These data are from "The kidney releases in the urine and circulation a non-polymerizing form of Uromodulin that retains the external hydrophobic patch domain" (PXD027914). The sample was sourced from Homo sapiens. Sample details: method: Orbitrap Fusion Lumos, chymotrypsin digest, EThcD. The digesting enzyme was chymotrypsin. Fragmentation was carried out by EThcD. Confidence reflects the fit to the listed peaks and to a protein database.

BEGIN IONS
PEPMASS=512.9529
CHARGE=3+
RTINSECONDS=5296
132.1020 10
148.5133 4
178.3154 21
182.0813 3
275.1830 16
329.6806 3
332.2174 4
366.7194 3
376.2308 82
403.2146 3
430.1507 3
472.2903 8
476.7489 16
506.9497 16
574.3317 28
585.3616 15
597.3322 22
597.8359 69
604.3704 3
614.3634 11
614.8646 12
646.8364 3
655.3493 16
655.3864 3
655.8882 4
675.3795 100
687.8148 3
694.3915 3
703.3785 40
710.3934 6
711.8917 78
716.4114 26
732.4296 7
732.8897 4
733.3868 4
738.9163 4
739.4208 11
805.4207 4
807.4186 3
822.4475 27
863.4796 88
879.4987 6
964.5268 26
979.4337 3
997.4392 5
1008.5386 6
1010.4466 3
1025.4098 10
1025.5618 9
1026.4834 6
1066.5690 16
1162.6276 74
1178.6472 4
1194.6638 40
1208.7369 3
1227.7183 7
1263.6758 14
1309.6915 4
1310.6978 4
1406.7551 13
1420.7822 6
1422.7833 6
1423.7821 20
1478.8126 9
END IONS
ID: TRTTPTFFPKDIL
Match probability: 99%
Molecular formula: C72H113N17O20 | Precursor error: +1.4 ppm | Matched intensity: 80% | Protein match: Lysosomal alpha-glucosidase (GAA, P10253) | Location: 153-165 | Taxon: Homo sapiens | Measured neutral mass: 1535.837 Da
Interpreted peaks:
| m/z | ion |
|---|---|
| 132.1020 | y1 |
| 585.3616 | y5 |
| 732.4296 | y6 |
| 366.7194 | y6++ |
| 879.4987 | y7 |
| 1178.6472 | y10 |
| 472.2903 | z4 |
| 716.4114 | z6 |
| 863.4796 | z7 |
| 964.5268 | z8 |
| 1162.6276 | z10 |
| 1263.6758 | z11 |
| 710.3934 | z12++ |
| 329.6806 | b6++ |
| 805.4207 | b7 |
| 403.2146 | b7++ |
| 476.7489 | b8++ |
| 646.8364 | b11++ |
| 703.3785 | b12++ |
| 275.1830 | c2 |
| 376.2308 | c3 |
| 574.3317 | c5 |
| 675.3795 | c6 |
| 822.4475 | c7 |
| 1066.5690 | c9 |
| 1194.6638 | c10 |
| 597.8359 | c10++ |
| 1309.6915 | c11 |
| 655.3493 | c11++ |
| 1422.7833 | c12 |
| 711.8917 | c12++ |
| 1420.7822 | z12+H |
| 506.9497 | precursor-H2O+++ |
| 1310.6978 | c11 13C |